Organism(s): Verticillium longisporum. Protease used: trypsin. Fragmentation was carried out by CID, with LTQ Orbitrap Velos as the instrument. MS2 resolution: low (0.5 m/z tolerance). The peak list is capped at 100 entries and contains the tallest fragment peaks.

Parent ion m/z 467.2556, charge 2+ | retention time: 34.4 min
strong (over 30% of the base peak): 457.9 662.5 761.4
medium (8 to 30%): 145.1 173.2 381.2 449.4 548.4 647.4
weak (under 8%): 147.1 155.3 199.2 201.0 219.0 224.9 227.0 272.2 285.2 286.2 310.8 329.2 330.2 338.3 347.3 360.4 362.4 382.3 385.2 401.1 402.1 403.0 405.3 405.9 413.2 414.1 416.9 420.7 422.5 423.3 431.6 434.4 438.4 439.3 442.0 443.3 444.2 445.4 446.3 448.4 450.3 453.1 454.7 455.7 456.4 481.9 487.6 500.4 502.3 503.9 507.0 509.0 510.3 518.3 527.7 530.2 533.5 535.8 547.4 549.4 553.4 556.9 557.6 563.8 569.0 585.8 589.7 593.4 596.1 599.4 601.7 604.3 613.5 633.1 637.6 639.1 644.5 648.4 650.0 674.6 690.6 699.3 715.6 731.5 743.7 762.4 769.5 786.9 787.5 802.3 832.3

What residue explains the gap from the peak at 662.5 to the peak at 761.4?
Gap 98.9: valine (V), residue mass 99.1.

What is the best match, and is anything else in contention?
TAVESWLK [99%]

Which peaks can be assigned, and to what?
y3 446.3
y5 662.5
y6 761.4
y6^2+ 381.2
b2 173.2
b3 272.2
b4 401.1
b7 787.5
b7-H2O 769.5
a2 145.1
prec-H2O^2+ 457.9
y6 isotope 762.4

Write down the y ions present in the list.
y3, y5 and y6.

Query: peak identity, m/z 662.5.
The ion y5 accounts for m/z 662.5: the last 5 residues (ESWLK), charge 1+.